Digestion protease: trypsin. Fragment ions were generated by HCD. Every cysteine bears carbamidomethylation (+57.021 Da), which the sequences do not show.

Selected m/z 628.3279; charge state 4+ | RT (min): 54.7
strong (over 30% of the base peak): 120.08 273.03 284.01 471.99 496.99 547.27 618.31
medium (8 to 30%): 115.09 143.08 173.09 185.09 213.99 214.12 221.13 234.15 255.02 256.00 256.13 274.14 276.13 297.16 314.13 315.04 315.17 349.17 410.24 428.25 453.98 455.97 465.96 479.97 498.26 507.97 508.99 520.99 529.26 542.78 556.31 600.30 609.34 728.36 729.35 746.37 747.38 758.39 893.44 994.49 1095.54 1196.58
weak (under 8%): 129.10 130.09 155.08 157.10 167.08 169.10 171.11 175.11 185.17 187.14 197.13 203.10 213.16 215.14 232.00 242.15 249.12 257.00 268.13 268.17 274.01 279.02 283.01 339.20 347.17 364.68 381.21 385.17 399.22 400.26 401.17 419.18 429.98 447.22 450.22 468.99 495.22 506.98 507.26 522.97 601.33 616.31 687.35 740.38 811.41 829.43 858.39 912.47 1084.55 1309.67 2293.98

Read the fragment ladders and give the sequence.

The precursor is at m/z 628.3279, its charge is 4+, and its neutral mass is 2509.282 Da.

Starting from water plus a proton (19.018), the y series reads from the C-terminus:
y2 234.15: +215.13 = maybe K + S; order not shown
y3 349.17: +115.02 = D
y4 450.22: +101.05 = T
y5 547.27: +97.05 = P
y6 618.31: +71.04 = A
y7 746.37: +128.06 = Q
y8 893.44: +147.07 = F
y9 994.49: +101.05 = T
y10 1095.54: +101.05 = T
y11 1196.58: +101.04 = T
y12 1309.67: +113.09 = L/I
What remains between the final y ion and the whole peptide (MH+)? 1200.62 = residues not identified by this step

Beginning at a proton (1.007), read the b ions from the N-terminus:
b2 143.08: +142.07 = possibly A + A
b3 214.12: +71.04 = A
b4 315.17: +101.05 = T
b5 428.25: +113.08 = L/I
b6 556.31: +128.06 = Q
b8 758.39: +202.08 = maybe A + M, or T + T; order not shown
b9 829.43: +71.04 = A

Between the cleavages of b 829.43 and y 1309.67, by the precursor mass: 372.20 = residues not identified by this step

From these steps alone: [142.07 Da]ATLQ[202.08 Da]A[372.20 Da]LTTTFQAPTD[215.13 Da]. Read L as L or I.

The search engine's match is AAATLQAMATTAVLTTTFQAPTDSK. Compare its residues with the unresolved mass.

142.07 = AA (calculated 142.074)
202.08 = AM (calculated 202.078)
372.20 = TTAV (calculated 372.201)
215.13 = SK (calculated 215.127)
The whole peptide comes to 2509.273 Da, against 2509.282 measured.

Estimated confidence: confident, 99%
Peak labels:
| m/z | ion |
|---|---|
| 115.09 | a2 |
| 120.08 | imm(F) |
| 129.10 | y1-H2O |
| 130.09 | y1-NH3 |
| 143.08 | b2 |
| 155.08 | internal-AT-H2O |
| 169.10 | internal-AP |
| 171.11 | internal-AV |
| 173.09 | internal-AT |
| 175.11 | internal-TT-CO |
| 185.09 | internal-TT-H2O |
| 185.17 | internal-VL-CO |
| 187.14 | internal-TL-CO |
| 197.13 | internal-TL-H2O |
| 203.10 | internal-TT |
| 213.16 | internal-VL |
| 214.12 | b3 |
| 215.14 | internal-TL |
| 221.13 | internal-TF-CO |
| 234.15 | y2 |
| 242.15 | internal-LQ |
| 249.12 | internal-TF |
| 274.14 | y5²⁺ |
| 276.13 | internal-FQ |
| 297.16 | b4-H2O |
| 314.13 | internal-PTD |
| 315.17 | b4 |
| 347.17 | internal-FQA |
| 349.17 | y3 |
| 364.68 | y7-H2O²⁺ |
| 400.26 | a5 |
| 401.17 | internal-PTDS |
| 410.24 | b5-H2O |
| 428.25 | b5 |
| 447.22 | y8²⁺ |
| 450.22 | y4 |
| 529.26 | y5-H2O |
| 547.27 | y5 |
| 556.31 | b6 |
| 600.30 | y6-H2O |
| 609.34 | b7-H2O |
| 618.31 | y6 |
| 728.36 | y7-H2O |
| 729.35 | y7-NH3 |
| 740.38 | y14²⁺ |
| 746.37 | y7 |
| 758.39 | b8 |
| 811.41 | b9-H2O |
| 829.43 | b9 |
| 893.44 | y8 |
| 912.47 | b10-H2O |
| 994.49 | y9 |
| 1084.55 | b12-H2O |
| 1095.54 | y10 |
| 1196.58 | y11 |
| 1309.67 | y12 |